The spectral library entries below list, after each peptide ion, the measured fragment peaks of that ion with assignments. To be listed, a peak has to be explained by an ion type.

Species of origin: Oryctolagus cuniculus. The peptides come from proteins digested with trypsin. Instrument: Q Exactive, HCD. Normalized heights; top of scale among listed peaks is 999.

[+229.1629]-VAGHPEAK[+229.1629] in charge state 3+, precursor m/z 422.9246
1) 673.407 (210) = y4+
2) 594.355 (150) = b4+
3) 576.355 (440) = y3+
4) 566.361 (325) = a4+
5) 457.297 (629) = b3+
6) 447.312 (503) = y2+
7) 400.275 (260) = b2+
8) 376.275 (278) = y1+
9) 337.206 (112) = y4++
10) 329.238 (233) = b1+
11) 301.243 (148) = a1+
12) 230.171 (403) = cleaved tag
13) 110.072 (999) = imm. H
Estimated confidence: very strong, 99%